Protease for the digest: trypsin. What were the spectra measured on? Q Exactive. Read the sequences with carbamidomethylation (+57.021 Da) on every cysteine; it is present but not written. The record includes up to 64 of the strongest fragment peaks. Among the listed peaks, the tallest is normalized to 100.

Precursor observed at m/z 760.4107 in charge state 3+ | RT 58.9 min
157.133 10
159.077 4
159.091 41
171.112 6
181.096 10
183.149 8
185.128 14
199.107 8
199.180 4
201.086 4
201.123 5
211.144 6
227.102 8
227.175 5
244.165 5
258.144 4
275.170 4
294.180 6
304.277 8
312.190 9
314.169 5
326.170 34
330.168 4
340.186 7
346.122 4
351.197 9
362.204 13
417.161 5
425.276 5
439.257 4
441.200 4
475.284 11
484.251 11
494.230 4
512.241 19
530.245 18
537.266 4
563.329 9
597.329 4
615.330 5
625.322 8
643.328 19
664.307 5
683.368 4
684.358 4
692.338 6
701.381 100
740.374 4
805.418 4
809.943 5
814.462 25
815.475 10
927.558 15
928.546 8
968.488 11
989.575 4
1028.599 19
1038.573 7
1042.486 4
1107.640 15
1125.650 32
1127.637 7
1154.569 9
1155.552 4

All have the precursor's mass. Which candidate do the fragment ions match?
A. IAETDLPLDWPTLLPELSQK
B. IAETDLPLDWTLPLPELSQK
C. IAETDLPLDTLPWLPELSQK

A.

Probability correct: 99%
Interpreted peaks: a2 at 157.133 | W immonium at 159.091 | int PT-CO at 171.112 | int PT-H2O at 181.096 | int LP-CO at 183.149 | b2 at 185.128 | int PT at 199.107 | int LL-CO at 199.180 | int AE at 201.086 | int LS at 201.123 | int LP at 211.144 | int PE at 227.102 | int LL at 227.175 | y2-NH3 at 258.144 | y2 at 275.170 | int PTL-H2O at 294.180 | int PTL at 312.190 | b3 at 314.169 | int DLP at 326.170 | int TDL at 330.168 | int LPE at 340.186 | int ETD at 346.122 | y6++ at 351.197 | y3 at 362.204 | int AETD at 417.161 | int PTLL at 425.276 | int DLPL at 439.257 | y4 at 475.284 | b5-H2O at 512.241 | b5 at 530.245 | y10++ at 563.329 | a6 at 615.330 | b6-H2O at 625.322 | b6 at 643.328 | y6-H2O at 683.368 | y6-NH3 at 684.358 | y6 at 701.381 | b7 at 740.374 | y14-H2O++ at 809.943 | y7 at 814.462 | y8 at 927.558 | b9 at 968.488 | y9 at 1028.599 | y10-H2O at 1107.640 | y10 at 1125.650 | b10 at 1154.569